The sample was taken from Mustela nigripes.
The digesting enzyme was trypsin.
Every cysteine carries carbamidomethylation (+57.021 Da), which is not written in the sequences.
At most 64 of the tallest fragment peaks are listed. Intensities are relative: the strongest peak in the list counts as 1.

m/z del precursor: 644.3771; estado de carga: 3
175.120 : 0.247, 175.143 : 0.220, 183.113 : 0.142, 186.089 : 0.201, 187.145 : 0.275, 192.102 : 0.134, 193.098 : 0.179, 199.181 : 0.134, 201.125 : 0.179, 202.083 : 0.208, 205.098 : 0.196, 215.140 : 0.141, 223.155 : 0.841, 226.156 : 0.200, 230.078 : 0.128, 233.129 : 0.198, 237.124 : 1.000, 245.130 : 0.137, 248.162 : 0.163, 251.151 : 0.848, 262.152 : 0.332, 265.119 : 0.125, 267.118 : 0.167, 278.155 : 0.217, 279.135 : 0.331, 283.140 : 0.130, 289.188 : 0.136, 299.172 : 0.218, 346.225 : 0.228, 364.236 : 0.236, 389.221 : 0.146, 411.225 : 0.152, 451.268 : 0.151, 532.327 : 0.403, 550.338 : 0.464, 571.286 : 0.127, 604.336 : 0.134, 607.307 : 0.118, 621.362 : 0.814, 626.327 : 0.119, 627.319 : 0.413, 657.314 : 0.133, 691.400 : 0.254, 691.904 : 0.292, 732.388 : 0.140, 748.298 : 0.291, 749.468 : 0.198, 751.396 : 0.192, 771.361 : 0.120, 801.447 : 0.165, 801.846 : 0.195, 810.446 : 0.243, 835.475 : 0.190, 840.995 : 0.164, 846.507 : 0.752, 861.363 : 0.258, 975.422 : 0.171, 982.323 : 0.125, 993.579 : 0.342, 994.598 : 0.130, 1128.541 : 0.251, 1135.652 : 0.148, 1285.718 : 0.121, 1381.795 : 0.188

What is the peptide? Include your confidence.
HLISVPYKFPKPLYTK, probability 0.99

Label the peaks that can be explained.
* 248.162 = y2
* 411.225 = y3
* 621.362 = y5
* 846.507 = y7
* 993.579 = y8
* 1381.795 = y11
* 691.400 = y11 2+
* 840.995 = y14 2+
* 251.151 = b2
* 364.236 = b3
* 451.268 = b4
* 550.338 = b5
* 810.446 = b7
* 604.336 = y5-NH3
* 346.225 = b3-H2O
* 532.327 = b5-H2O
* 223.155 = a2
* 183.113 = int IS-H2O
* 201.125 = int IS
* 226.156 = int PK
* 237.124 = int YT-CO
* 245.130 = int FP
* 265.119 = int YT
* 389.221 = int PYK
* 691.904 = y11 2+ iso1